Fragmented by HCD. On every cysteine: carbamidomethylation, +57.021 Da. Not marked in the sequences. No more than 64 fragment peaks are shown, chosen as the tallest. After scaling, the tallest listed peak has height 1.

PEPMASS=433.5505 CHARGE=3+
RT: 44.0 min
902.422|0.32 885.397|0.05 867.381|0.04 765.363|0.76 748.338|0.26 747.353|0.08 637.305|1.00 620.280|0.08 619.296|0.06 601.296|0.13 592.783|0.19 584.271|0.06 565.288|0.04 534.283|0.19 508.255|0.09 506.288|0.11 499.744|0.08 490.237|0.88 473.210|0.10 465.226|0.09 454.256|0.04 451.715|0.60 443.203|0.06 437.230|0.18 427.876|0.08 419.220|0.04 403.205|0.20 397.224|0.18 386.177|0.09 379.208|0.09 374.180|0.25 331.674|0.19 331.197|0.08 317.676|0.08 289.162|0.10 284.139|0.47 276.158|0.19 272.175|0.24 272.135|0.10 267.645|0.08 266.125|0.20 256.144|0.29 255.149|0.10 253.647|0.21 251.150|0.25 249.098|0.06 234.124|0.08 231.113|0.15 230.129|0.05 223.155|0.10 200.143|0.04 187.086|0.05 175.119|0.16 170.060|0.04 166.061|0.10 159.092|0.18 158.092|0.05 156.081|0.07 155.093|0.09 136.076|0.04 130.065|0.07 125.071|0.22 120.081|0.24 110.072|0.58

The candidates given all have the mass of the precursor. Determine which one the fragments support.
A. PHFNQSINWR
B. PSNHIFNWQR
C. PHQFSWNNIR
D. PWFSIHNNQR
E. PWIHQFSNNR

E; PWIHQFSNNR. The b and y ion matches total 2 for A, 2 for B, 2 for C, 4 for D and 15 for E.

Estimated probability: 99%
Assignments: imm(H) at 110.072; imm(F) at 120.081; y1-NH3+ at 158.092; imm(W) at 159.092; y1+ at 175.119; internal IH-CO at 223.155; internal IH at 251.150; a2+ at 256.144; internal HQ at 266.125; b4++ at 267.645; y2-NH3+ at 272.135; b2+ at 284.139; y2+ at 289.162; b5++ at 331.674; y6-H2O++ at 374.180; b3-H2O+ at 379.208; y3-NH3+ at 386.177; b3+ at 397.224; y3+ at 403.205; precursor-NH3+++ at 427.876; internal WIH at 437.230; y7-NH3++ at 443.203; y7++ at 451.715; y4-NH3+ at 473.210; y4+ at 490.237; y8-NH3++ at 499.744; a4+ at 506.288; y8++ at 508.255; b4+ at 534.283; internal WIHQ at 565.288; y9-NH3++ at 592.783; y9++ at 601.296; y5-H2O+ at 619.296; y5-NH3+ at 620.280; y5+ at 637.305; y6-H2O+ at 747.353; y6-NH3+ at 748.338; y6+ at 765.363; y7-NH3+ at 885.397; y7+ at 902.422